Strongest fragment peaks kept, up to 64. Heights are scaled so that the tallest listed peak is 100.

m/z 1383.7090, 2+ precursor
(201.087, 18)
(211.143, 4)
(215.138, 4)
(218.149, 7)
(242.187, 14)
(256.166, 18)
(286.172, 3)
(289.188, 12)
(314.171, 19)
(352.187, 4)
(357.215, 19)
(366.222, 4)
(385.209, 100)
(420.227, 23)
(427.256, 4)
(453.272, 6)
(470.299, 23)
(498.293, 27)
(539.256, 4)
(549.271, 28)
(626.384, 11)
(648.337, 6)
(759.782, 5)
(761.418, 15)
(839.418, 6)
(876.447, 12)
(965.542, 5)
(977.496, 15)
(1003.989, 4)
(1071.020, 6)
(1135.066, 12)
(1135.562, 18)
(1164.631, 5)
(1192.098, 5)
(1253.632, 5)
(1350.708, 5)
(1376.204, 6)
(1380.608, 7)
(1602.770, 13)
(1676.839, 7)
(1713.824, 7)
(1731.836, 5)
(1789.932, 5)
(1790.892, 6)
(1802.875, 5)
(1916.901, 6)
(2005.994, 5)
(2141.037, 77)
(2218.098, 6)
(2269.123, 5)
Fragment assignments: 201.09 int. AE | 215.14 int. LT | 218.15 y2 | 242.19 int. IK | 256.17 b3 | 289.19 y3 | 314.17 int. LAE | 357.22 a4 | 385.21 b4 | 420.23 y4 | 427.26 int. LAEI | 470.30 a5 | 498.29 b5 | 539.26 int. PQNAQ | 549.27 y5 | 626.38 b6 | 648.34 y6 | 761.42 y7 | 876.45 y8 | 965.54 b9 | 977.50 y9 | 1071.02 y19 2+ | 1135.07 y20 2+ | 1135.56 y20 2+ iso1 | 1164.63 b11 | 1253.63 y11 | 1350.71 b13 | 1602.77 y14 | 1676.84 b15 | 1713.82 y15-NH3 | 1789.93 b16 | 2005.99 b18 | 2141.04 y19 | 2218.10 b20 | 2269.12 y20
Candidate sequences:
* ALAEIKPQNAQGEYYLTDLVEMAAK	0.99
Matched intensity: 88% | Cleavages seen: 17 of 24 | From protein: Bifunctional protein GlmU (glmU, Q1DCI1) | Residues: 188-212 | Species: Myxococcus xanthus | Neutral mass: 2765.403 Da

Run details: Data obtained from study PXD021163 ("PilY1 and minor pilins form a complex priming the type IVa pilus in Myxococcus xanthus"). The sample analysed here came from Myxococcus xanthus DK 1622. Cells lysed in 2% SLS at 95 °C, reduced (TCEP), alkylated (iodoacetamide), acetone precipitated, trypsin digested, C18 desalted; nanoLC C18 120 min gradient on Q Exactive Plus, data-dependent MS/MS, label-free quantification (iBAQ). Recorded for this sample: strain: DK1622 derivative. enzyme=trypsin.